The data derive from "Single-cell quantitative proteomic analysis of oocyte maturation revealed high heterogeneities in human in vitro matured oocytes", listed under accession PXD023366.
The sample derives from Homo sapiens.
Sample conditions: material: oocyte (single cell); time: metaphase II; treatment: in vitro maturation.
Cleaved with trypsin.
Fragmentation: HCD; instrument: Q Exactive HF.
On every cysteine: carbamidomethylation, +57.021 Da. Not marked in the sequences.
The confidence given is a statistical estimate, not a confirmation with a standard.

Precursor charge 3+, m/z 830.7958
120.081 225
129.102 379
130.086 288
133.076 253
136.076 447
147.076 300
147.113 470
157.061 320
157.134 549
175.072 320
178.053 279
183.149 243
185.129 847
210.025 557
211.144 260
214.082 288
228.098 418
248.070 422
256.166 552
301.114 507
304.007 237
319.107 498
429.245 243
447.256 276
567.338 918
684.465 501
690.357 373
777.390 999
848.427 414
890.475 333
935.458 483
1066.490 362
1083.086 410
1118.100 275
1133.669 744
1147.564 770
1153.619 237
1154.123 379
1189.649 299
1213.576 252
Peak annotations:
  147.113 y1 +K
  684.465 y6
  1133.669 y10
  567.338 y10²⁺
  1118.100 y21²⁺
  1153.619 y22²⁺ +A
  185.129 b2 +IA
  256.166 b3 +A
  1147.564 b12
  129.102 y1-H2O
  130.086 y1-NH3
  157.134 a2
  1154.123 y22²⁺ isotope
Candidates:
1. IAAAGLDVTSPEPLPTNHPLLTLK and a sodium ion in place of a proton (+21.982 Da), position not fixed by the fragments (0.40)
Measured neutral mass: 2489.366 Da